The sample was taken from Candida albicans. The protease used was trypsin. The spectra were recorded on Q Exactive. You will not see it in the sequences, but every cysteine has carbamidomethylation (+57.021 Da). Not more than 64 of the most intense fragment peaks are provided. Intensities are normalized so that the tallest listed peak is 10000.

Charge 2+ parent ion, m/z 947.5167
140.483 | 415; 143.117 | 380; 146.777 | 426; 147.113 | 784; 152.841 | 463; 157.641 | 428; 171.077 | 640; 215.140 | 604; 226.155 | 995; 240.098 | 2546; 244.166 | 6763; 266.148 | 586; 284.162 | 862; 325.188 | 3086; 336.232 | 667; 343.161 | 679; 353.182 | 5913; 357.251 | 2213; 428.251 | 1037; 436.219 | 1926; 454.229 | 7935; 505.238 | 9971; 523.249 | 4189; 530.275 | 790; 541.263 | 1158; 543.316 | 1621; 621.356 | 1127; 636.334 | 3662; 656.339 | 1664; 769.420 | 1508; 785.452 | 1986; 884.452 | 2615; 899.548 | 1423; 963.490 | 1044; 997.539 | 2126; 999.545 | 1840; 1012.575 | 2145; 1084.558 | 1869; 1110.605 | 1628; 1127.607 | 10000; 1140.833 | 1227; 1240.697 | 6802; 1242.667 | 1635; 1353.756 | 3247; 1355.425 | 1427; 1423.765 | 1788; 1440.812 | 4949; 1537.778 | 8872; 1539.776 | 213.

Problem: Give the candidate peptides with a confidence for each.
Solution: (pyro)-QQITSIIDNLNKADLPK
Assignment confidence: 99%

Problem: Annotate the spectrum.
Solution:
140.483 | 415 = ?; 143.117 | 380 = ?; 146.777 | 426 = ?; 147.113 | 784 = y1; 152.841 | 463 = ?; 157.641 | 428 = ?; 171.077 | 640 = ?; 215.140 | 604 = IT internal; 226.155 | 995 = y2-H2O; 240.098 | 2546 = b2; 244.166 | 6763 = y2; 266.148 | 586 = ?; 284.162 | 862 = ?; 325.188 | 3086 = a3; 336.232 | 667 = ?; 343.161 | 679 = IDN internal; 353.182 | 5913 = b3; 357.251 | 2213 = y3; 428.251 | 1037 = KADL internal; 436.219 | 1926 = b4-H2O; 454.229 | 7935 = b4; 505.238 | 9971 = ?; 523.249 | 4189 = b5-H2O; 530.275 | 790 = ?; 541.263 | 1158 = b5; 543.316 | 1621 = y5; 621.356 | 1127 = ?; 636.334 | 3662 = b6-H2O; 656.339 | 1664 = ?; 769.420 | 1508 = ?; 785.452 | 1986 = y7; 884.452 | 2615 = ?; 899.548 | 1423 = ?; 963.490 | 1044 = ?; 997.539 | 2126 = ?; 999.545 | 1840 = ?; 1012.575 | 2145 = y9; 1084.558 | 1869 = ?; 1110.605 | 1628 = ?; 1127.607 | 10000 = y10; 1140.833 | 1227 = ?; 1240.697 | 6802 = y11; 1242.667 | 1635 = ?; 1353.756 | 3247 = ?; 1355.425 | 1427 = ?; 1423.765 | 1788 = ?; 1440.812 | 4949 = y13; 1537.778 | 8872 = b14; 1539.776 | 213 = ?.